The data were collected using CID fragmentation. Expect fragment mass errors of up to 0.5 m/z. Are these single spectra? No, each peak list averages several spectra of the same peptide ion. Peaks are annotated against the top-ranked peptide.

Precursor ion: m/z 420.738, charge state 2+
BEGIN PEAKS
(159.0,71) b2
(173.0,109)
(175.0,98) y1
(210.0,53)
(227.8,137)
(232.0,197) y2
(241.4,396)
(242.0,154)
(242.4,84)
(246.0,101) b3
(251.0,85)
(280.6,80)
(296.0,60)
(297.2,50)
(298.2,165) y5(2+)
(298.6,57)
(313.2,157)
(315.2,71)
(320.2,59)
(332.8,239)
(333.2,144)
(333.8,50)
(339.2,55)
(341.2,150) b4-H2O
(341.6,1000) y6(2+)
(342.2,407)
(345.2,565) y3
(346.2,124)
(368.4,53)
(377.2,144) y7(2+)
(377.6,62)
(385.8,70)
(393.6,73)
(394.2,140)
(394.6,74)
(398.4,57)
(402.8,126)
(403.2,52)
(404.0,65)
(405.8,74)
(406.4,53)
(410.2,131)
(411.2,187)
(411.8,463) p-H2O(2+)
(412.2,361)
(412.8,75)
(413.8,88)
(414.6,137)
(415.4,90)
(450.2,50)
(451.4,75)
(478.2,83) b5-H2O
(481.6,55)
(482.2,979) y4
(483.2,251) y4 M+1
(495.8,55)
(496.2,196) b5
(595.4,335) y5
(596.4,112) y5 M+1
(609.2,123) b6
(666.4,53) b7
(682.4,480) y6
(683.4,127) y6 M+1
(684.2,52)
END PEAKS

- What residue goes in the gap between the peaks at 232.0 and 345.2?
  The peaks are 113.2 apart, matching leucine or isoleucine (L/I) with residue mass 113.1.

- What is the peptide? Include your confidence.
  SASLHLGR 99%